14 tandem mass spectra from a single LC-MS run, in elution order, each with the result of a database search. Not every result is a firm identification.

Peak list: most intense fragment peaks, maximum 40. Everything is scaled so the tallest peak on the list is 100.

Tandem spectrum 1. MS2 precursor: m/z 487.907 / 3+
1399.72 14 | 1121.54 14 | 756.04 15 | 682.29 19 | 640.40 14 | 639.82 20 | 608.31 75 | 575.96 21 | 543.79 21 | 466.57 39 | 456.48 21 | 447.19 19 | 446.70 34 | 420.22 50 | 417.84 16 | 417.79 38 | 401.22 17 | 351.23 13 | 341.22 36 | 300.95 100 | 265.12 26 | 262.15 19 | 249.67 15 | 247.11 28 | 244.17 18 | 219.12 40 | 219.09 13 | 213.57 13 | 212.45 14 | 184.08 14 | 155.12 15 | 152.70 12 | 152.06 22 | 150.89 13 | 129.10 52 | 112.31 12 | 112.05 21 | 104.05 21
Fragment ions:
y2: 244.17
y3: 341.22
y10++: 543.79
b2: 247.11
y1-H2O: 129.10
a2: 219.12
M immonium: 104.05
Proposed sequence: M[+15.9949]VETTEDGNKPPK
Est. probability: 0.90
Also possible: none
Residues whose order the peaks leave open: M1-V2, T4-K10, P12-K13

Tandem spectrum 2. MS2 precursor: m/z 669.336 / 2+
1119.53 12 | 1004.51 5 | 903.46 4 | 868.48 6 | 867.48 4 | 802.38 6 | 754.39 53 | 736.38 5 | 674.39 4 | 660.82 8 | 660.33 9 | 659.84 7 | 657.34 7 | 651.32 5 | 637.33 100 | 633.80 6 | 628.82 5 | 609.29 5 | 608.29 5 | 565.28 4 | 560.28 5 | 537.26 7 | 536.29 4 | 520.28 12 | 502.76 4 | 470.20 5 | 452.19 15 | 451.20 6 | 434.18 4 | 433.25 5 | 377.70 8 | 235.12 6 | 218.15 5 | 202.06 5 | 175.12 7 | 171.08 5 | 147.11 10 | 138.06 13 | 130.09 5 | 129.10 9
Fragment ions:
y1: 175.12
y4: 536.29
y5: 651.32
b7: 802.38
parent-H2O++: 660.33
parent-NH3++: 660.82
Proposed sequence: RQVSESDTIM[+15.9949]R
Est. probability: 0.90
Also possible: none
Residues whose order the peaks leave open: R1-S6, T8-M10

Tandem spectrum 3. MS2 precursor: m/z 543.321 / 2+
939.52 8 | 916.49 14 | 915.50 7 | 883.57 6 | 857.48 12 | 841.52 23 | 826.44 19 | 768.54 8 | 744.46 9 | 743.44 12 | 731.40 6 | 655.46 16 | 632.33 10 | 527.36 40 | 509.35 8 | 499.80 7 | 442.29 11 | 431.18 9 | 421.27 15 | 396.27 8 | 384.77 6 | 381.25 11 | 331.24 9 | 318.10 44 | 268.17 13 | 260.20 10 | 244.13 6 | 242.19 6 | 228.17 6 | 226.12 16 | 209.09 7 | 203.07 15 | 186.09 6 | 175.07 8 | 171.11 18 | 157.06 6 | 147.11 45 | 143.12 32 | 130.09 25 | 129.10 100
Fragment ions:
y1: 147.11
y2: 260.20
y3: 331.24
y5: 527.36
y6: 655.46
y7: 768.54
y7++: 384.77
y8: 883.57
y8++: 442.29
y9++: 499.80
b2: 203.07
b3: 318.10
b4: 431.18
b8: 826.44
b9: 939.52
y1-H2O: 129.10
y1-NH3: 130.09
y2-H2O: 242.19
a2: 175.07
internal-VA-CO: 143.12
internal-VA: 171.11
internal-PVA: 268.17
internal-PVAI: 381.25
internal-KPVA: 396.27
Proposed sequence: SDDLKPVAIK
Est. probability: 0.99
Also possible: none
Residues whose order the peaks leave open: P6-V7

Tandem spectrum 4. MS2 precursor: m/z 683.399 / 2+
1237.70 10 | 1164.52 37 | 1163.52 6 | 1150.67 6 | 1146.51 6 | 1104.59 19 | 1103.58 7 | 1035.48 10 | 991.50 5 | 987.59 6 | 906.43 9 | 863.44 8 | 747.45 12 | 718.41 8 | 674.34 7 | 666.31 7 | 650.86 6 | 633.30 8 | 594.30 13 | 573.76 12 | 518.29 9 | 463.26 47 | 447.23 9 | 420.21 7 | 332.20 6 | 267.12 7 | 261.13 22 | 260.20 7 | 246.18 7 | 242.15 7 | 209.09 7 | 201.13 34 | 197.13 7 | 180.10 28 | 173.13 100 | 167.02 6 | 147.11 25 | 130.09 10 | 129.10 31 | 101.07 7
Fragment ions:
y1: 147.11
y2: 246.18
y9: 987.59
y10: 1150.67
y11: 1237.70
y1-H2O: 129.10
y1-NH3: 130.09
b10-NH3: 1103.58
Q immonium: 101.07
Proposed sequence: KSYTLQQASLVK
Est. probability: 0.90
Also possible: none
Residues whose order the peaks leave open: T4-L10

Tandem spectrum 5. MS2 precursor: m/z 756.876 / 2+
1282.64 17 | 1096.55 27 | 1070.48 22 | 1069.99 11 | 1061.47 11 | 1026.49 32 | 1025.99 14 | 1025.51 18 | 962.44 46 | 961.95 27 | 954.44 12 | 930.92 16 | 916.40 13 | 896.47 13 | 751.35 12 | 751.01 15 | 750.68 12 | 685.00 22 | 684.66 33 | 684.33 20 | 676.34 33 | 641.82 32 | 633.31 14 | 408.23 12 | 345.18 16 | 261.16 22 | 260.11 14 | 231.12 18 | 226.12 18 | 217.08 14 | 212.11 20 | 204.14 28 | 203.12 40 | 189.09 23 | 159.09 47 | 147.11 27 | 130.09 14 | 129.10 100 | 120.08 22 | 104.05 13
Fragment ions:
y1: 147.11
y2: 204.14
y8: 896.47
y9: 1025.51
y10: 1096.55
y11: 1282.64
y11++: 641.82
b2: 231.12
y1-H2O: 129.10
y1-NH3: 130.09
y11-NH3++: 633.31
a2: 203.12
M immonium: 104.05
W immonium: 159.09
Proposed sequence: MVWAEDQQHAIGK
Est. probability: 0.99
Also possible: none
Residues whose order the peaks leave open: M1-V2, D6-I11

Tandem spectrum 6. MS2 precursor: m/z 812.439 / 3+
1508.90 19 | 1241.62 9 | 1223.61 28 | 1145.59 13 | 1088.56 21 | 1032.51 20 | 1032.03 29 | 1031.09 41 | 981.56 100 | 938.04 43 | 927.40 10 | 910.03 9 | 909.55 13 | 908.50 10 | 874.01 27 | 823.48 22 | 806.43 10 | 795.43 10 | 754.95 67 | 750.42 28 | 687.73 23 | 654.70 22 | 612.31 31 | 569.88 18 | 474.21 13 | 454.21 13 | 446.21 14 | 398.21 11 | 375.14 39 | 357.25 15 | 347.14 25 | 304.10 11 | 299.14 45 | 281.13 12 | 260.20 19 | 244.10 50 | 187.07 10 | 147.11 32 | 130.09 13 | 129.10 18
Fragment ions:
y1: 147.11
y2: 260.20
y10++: 569.88
y14: 1508.90
y14++: 754.95
y15++: 823.48
y16++: 874.01
y18++: 938.04
y19++: 981.56
y20++: 1031.09
y22+++: 750.42
b2: 187.07
b3: 244.10
b4: 375.14
b5: 474.21
b10: 927.40
b22++: 1088.56
y1-H2O: 129.10
y1-NH3: 130.09
a4: 347.14
a5: 446.21
parent-H2O+++: 806.43
internal-DGM: 304.10
Proposed sequence: ADGMVSGATHPTGDTVRPALQIIK
Est. probability: 0.90
Also possible: none
Residues whose order the peaks leave open: A1-D2, G7-A8, P11-D14, T15-I22

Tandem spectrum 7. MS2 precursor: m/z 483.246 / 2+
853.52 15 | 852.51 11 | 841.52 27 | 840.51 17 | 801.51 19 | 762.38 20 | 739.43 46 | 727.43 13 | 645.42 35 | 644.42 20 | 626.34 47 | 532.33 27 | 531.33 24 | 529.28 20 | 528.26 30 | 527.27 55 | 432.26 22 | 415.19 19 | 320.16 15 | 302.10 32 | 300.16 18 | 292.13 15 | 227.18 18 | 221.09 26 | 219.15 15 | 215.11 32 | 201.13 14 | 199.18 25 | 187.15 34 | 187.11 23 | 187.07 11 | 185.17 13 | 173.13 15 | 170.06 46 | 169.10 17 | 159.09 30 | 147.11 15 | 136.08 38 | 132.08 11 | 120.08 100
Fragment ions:
y1: 147.11
y6-NH3: 762.38
F immonium: 120.08
W immonium: 159.09
Proposed sequence: WQEDFIK
Est. probability: 0.60
Also possible: none

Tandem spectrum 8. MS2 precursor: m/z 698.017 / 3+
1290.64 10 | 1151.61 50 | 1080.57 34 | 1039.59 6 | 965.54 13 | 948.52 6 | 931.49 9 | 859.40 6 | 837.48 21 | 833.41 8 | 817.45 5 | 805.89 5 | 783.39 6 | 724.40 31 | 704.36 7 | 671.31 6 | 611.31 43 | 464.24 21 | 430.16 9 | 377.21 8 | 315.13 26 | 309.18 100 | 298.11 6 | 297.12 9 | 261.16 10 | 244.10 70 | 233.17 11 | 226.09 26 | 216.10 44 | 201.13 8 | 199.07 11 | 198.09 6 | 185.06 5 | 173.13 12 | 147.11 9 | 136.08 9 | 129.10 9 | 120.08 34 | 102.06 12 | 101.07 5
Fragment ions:
y1: 147.11
y6: 704.36
y7: 817.45
y8: 931.49
y14++: 833.41
y1-H2O: 129.10
b2-NH3: 226.09
b3-NH3: 297.12
a1: 101.07
E immonium: 102.06
F immonium: 120.08
Proposed sequence: QNALTFDEELNLEDNAKK
Est. probability: 0.90
Also possible: none
Residues whose order the peaks leave open: Q1-L4, T5-L10, E13-K17
Likely co-fragmented peptide: NEADQLIFSTEK, charge 2, m/z 697.85; its peaks: b2 244.10, b3 315.13, y3 377.21, b4 430.16, y4 464.24, y5 611.31, y6 724.40, y7 837.48, y8 965.54, y9 1080.57, y10 1151.61

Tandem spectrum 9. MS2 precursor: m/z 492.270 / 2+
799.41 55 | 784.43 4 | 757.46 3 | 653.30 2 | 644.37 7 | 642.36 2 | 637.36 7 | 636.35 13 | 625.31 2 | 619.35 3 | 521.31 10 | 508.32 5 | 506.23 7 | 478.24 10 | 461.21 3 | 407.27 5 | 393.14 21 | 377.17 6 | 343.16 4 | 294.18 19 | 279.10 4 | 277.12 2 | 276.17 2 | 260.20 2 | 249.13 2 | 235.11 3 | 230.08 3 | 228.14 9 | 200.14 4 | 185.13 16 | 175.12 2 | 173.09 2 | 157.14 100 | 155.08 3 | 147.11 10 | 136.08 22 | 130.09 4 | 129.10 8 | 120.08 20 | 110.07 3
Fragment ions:
y1: 147.11
y2: 294.18
y3: 407.27
y4: 521.31
y5: 636.35
y6: 799.41
b2: 185.13
y1-H2O: 129.10
y1-NH3: 130.09
y2-H2O: 276.17
a2: 157.14
internal-NI-CO: 200.14
internal-NI: 228.14
internal-DN: 230.08
internal-YD: 279.10
internal-DNI: 343.16
internal-YDN: 393.14
internal-IYDN: 506.23
F immonium: 120.08
Y immonium: 136.08
Proposed sequence: AIYDNIFK
Est. probability: 0.99
Also possible: none
Residues whose order the peaks leave open: A1-I2

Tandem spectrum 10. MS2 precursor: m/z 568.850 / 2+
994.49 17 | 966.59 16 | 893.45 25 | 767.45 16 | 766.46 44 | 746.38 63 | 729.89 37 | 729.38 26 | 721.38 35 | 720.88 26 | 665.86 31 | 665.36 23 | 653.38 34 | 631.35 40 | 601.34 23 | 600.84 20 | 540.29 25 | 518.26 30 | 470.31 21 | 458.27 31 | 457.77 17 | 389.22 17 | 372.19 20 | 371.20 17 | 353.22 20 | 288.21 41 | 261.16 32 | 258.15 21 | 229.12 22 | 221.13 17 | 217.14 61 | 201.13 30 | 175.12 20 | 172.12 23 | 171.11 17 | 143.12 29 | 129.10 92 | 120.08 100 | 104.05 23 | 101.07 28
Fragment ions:
y1: 175.12
y2: 288.21
y4: 540.29
y5: 653.38
y6: 766.46
y8: 966.59
b2: 171.11
b3: 258.15
b4-H2O: 353.22
a2: 143.12
Proposed sequence: GLSILLHDLR
Est. probability: 0.99
Also possible: none
Residues whose order the peaks leave open: G1-L2, H7-D8

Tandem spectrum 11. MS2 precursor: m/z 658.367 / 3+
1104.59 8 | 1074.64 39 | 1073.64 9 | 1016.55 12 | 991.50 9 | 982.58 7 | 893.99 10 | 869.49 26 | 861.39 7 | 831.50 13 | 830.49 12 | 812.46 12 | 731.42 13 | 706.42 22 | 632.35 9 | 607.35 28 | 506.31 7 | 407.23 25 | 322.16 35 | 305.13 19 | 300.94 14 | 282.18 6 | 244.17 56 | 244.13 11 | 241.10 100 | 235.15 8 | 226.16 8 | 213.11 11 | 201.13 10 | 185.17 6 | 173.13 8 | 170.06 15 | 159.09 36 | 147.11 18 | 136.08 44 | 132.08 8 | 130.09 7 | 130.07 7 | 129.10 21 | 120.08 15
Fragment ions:
y1: 147.11
y2: 244.17
y3: 407.23
y4: 506.31
y5: 607.35
y6: 706.42
y7: 869.49
y8: 982.58
y14++: 812.46
y15++: 893.99
b8: 991.50
b9: 1104.59
y1-H2O: 129.10
y1-NH3: 130.09
y2-H2O: 226.16
b7-NH3: 861.39
a2: 322.16
internal-VT-CO: 173.13
internal-VT: 201.13
internal-DK: 244.13
Y immonium: 136.08
W immonium: 159.09
Proposed sequence: WYGLDKDLLYVTVYPK
Est. probability: 0.90
Also possible: none
Residues whose order the peaks leave open: G3-L8

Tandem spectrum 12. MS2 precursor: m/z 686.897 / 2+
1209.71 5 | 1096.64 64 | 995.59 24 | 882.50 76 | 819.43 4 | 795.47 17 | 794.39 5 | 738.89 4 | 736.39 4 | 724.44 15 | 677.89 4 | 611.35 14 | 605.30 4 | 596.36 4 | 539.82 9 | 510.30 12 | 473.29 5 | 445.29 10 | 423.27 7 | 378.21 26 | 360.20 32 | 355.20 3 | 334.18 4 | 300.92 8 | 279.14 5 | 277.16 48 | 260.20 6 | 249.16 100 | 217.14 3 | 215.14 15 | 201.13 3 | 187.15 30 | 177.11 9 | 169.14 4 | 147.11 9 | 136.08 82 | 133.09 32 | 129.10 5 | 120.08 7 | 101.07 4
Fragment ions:
y1: 147.11
y2: 260.20
y3: 423.27
y4: 510.30
y5: 611.35
y6: 724.44
y7: 795.47
y8: 882.50
y9: 995.59
y10: 1096.64
b2: 277.16
b3: 378.21
y1-H2O: 129.10
y10-H2O++: 539.82
y11-H2O++: 596.36
b3-H2O: 360.20
a2: 249.16
parent-H2O++: 677.89
internal-LT-CO: 187.15
internal-IS: 201.13
internal-LT: 215.14
Y immonium: 136.08
Proposed sequence: YLTISALTSYLK
Est. probability: 0.99
Also possible: none
Residues whose order the peaks leave open: Y1-L2

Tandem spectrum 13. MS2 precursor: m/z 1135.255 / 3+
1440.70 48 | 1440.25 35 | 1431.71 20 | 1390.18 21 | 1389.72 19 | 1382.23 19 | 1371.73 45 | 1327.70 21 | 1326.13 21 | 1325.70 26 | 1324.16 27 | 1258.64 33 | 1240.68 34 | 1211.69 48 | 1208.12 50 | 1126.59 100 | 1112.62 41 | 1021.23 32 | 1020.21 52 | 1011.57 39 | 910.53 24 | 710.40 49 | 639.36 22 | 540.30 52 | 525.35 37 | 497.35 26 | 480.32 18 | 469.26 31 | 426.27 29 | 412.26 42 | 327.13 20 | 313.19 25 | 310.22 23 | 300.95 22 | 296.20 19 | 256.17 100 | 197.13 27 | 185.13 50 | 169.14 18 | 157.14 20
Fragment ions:
y5: 469.26
y6: 540.30
y7: 639.36
y8: 710.40
y10: 910.53
y11: 1011.57
y12: 1112.62
y13: 1240.68
y14: 1371.73
y22++: 1126.59
y23++: 1208.12
y24++: 1258.64
y25++: 1324.16
b2: 185.13
b3: 256.17
b5: 426.27
b6: 525.35
y27-NH3++: 1431.71
a2: 157.14
a6: 497.35
Proposed sequence: ALALGVTMMTYPDAVQEQIMQTTSIAVAGAHGK
Est. probability: 0.99
Also possible: none
Residues whose order the peaks leave open: A1-L2, L4-G5, T7-M8, P12-I19, S24-I25, G29-K33

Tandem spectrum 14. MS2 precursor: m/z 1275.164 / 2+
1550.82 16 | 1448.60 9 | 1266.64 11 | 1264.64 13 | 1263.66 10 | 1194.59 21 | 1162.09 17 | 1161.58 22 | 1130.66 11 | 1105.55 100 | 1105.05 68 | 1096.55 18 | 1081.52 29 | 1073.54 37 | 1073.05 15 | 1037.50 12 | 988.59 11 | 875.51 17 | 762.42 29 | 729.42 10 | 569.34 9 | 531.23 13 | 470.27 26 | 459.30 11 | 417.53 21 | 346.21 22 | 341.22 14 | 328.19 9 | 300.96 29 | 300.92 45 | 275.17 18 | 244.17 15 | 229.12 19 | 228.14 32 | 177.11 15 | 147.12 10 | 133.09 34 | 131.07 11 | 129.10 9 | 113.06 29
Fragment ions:
y1: 147.12
y3: 275.17
y4: 346.21
y5: 459.30
y8: 762.42
y9: 875.51
y10: 988.59
y12: 1130.66
y22++: 1105.05
y23++: 1161.58
b2: 228.14
b3: 341.22
y1-H2O: 129.10
y22-CH4SO++: 1073.05
y22-NH3++: 1096.55
parent-NH3++: 1266.64
y22++ M+1: 1105.55
Proposed sequence: LNLPGDFNESNAM[+15.9949]AALIMTALAGAK
Est. probability: 0.90
Also possible: none
Residues whose order the peaks leave open: L1-N2, P4-M13, M18-A20, G23-A24

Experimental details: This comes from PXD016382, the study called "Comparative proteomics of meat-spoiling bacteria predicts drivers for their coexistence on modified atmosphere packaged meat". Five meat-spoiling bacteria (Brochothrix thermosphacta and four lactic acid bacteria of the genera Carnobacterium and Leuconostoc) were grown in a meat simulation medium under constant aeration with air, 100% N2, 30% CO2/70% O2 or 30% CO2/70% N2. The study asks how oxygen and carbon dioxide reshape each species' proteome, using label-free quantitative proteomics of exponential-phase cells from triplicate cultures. The sample: material: bacterial cells; medium: meat simulation medium; time: exponential growth phase. The peptides come from proteins digested with trypsin. Setup: Q Exactive HF-X, HCD.